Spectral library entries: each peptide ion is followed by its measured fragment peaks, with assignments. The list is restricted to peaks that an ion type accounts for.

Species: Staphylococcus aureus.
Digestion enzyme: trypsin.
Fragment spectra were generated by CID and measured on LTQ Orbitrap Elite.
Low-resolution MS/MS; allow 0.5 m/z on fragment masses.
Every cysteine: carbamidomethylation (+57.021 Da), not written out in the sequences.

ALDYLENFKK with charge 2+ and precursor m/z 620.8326
300.23 = 13.3 b3
422.44 = 8.0 y3
435.35 = 6.2 a4
463.28 = 18.8 b4
471.43 = 39.1 y7 2+
529.07 = 100.0 y8 2+
536.38 = 25.1 y4
576.41 = 18.3 b5
585.43 = 32.8 y9 2+
611.68 = 45.8 precursor-H2O 2+
647.44 = 5.8 y5-H2O
665.41 = 53.4 y5
666.49 = 10.6 y5 isotope
705.51 = 18.0 b6
778.47 = 49.3 y6
779.60 = 14.6 y6 isotope
819.44 = 5.7 b7
941.52 = 42.0 y7
942.64 = 13.1 y7 isotope
966.55 = 6.0 b8
1056.69 = 58.0 y8
1057.60 = 31.2 y8 isotope
1094.69 = 7.4 b9
Certainty: 99%

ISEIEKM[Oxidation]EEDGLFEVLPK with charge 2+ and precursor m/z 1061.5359
700.49 = 25.7 b6
732.43 = 27.6 y6
840.65 = 20.3 y14 2+
902.56 = 100.0 y8
903.56 = 45.9 y8 isotope
976.51 = 18.0 b8
1017.65 = 53.2 y9
1018.54 = 32.0 y9 isotope
1105.64 = 17.7 b9
1146.69 = 25.6 y10
1220.60 = 84.4 b10
1221.63 = 57.7 b10 isotope
1275.60 = 26.1 y11
1390.70 = 34.7 b12
1391.64 = 21.2 b12 isotope
1422.78 = 50.5 y12
1423.79 = 27.7 y12 isotope
1766.01 = 31.4 b15
1766.99 = 21.7 b15 isotope
1878.97 = 94.1 b16
1879.98 = 57.6 b16 isotope
Certainty: 99%

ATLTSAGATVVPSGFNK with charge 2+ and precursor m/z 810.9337
527.36 = 8.2 b6-H2O
632.29 = 7.3 y6-NH3
649.38 = 100.0 y6
650.42 = 24.0 y6 isotope
673.52 = 4.6 b8
748.32 = 44.9 y7
749.43 = 14.8 y7 isotope
847.64 = 11.2 y8
848.56 = 7.6 y8 isotope
873.63 = 9.2 b10
948.58 = 19.7 y9
949.64 = 10.4 y9 isotope
954.66 = 37.4 b11-H2O
955.68 = 17.4 b11-H2O isotope
972.65 = 20.1 b11
1019.50 = 8.0 y10
1076.62 = 23.0 y11
1077.63 = 16.5 y11 isotope
1234.70 = 6.9 y13
Certainty: 99%